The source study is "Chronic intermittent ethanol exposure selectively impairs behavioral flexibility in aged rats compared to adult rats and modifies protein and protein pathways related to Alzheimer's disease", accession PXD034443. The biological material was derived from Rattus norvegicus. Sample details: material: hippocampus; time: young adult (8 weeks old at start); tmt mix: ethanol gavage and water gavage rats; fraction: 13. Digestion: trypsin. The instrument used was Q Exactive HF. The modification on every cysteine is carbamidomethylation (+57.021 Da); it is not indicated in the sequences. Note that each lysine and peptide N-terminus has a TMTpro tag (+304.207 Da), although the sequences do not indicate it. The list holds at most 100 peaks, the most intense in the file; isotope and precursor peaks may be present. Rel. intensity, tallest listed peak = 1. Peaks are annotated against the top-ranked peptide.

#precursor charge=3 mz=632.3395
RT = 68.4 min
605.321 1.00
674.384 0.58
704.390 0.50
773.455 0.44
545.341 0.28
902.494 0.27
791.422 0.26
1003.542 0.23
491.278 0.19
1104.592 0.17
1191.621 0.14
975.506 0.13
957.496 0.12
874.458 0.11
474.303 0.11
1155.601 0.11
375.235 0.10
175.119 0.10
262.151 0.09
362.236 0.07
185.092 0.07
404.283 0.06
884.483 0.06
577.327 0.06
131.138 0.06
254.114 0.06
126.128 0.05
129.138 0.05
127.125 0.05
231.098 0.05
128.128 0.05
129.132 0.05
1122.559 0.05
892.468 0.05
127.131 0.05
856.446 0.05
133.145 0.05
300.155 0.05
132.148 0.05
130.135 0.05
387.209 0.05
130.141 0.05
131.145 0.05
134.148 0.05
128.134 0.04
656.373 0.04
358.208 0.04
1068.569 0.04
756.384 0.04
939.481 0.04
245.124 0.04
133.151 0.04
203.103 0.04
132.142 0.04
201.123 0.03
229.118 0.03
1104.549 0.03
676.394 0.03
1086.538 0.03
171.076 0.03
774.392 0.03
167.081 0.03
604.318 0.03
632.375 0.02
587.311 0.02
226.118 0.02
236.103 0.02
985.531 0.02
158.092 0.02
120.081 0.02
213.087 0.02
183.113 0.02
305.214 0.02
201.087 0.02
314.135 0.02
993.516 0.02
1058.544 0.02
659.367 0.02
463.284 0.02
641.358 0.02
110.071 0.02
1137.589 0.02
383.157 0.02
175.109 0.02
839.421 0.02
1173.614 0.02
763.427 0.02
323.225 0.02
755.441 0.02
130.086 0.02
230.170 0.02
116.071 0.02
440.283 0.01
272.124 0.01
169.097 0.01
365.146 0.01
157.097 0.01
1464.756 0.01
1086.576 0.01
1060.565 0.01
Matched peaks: reporter = 126.128, reporter = 127.125, reporter = 127.131, reporter = 128.128, reporter = 128.134, reporter = 129.132, reporter = 129.138, reporter = 130.135, reporter = 130.141, reporter = 131.138, reporter = 131.145, reporter = 132.142, reporter = 132.148, reporter = 133.145, reporter = 133.151, reporter = 134.148, y1-NH3 = 158.092, int. TT-CO = 175.109, y1 = 175.119, int. LS-H2O = 183.113, int. TT-H2O = 185.092, int. EA = 201.087, int. LS = 201.123, int. TT = 203.103, int. TE-H2O = 213.087, int. EV = 229.118, int. TE = 231.098, y2-NH3 = 245.124, y2 = 262.151, int. VEA = 300.155, intact tag = 305.214, y3-NH3 = 358.208, b1 = 362.236, y3 = 375.235, a2 = 463.284, y4 = 474.303, b2 = 491.278, y5 = 545.341, a3 = 577.327, b3-H2O = 587.311, b3 = 605.321, y6-H2O = 656.373, y6 = 674.384, a4 = 676.394, b4 = 704.390, y7-H2O = 755.441, a5 = 763.427, y7 = 773.455, b5-NH3 = 774.392, b5 = 791.422, b6-H2O = 874.458, y8-H2O = 884.483, b6 = 892.468, y8 = 902.494, b7-H2O = 975.506, y9-H2O = 985.531, b7 = 993.516, y9 = 1003.542, y10-H2O = 1086.576, b8-H2O = 1104.549, y10 = 1104.592, b8 = 1122.559, y11-H2O = 1173.614, y11 = 1191.621
Interpretation: GENVSTTEVEAVLSR
Probability correct: 0.99
PTMs: only the fixed ones | Formula: C73[13C]7H136N20[15N]2O30 | Monoisotopic mass: 1893.9968 Da | Matched intensity: 86% | Protein match: Long-chain fatty acid transport protein 1 (Slc27a1, P97849) | Order taken from the database: none